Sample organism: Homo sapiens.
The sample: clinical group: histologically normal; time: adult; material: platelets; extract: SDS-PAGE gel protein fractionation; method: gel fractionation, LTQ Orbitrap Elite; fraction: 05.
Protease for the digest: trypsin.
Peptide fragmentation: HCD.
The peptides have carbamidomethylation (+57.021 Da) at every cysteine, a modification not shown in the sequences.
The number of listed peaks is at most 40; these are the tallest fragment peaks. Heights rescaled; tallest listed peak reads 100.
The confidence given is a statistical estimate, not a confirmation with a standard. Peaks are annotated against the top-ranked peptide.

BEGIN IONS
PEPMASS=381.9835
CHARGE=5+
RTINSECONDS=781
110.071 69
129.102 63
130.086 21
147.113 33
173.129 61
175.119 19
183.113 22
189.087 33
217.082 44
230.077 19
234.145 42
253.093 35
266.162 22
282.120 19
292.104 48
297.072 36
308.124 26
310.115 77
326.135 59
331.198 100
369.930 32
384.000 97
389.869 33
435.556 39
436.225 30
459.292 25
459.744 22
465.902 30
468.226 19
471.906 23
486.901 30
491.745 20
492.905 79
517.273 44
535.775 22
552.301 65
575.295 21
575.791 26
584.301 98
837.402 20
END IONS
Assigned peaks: imm. H 110.071, y1-H2O 129.102, y1-NH3 130.086, y1 147.113, int(DT-CO) 189.087, int(DT) 217.082, b2 230.077, y2 234.145, int(DH) 253.093, int(HK) 266.162, int(GDH) 310.115, y3 331.198, y10+++ 389.869, y11+++ 435.556, y7++ 436.225, y4 459.292, y8-NH3++ 491.745, y13+++ 492.905, y9++ 535.775, y10-CH4SO++ 552.301, y10-H2O++ 575.295, y10-NH3++ 575.791, y10++ 584.301
Top hit: NDTVGDHPAQM[Oxidation]QHKPSK
P(correct): 0.99
Alternatives: none
Mods: oxidation on M11 | Theoretical neutral mass: 1904.8799 Da | Precursor error: +0.6 ppm | Bonds covered: 10 of 16 | Protein's organism: Homo sapiens | Residues the ladder does not order: N1-D2, T3-V4, G5-D6, A9-Q10, M11-H13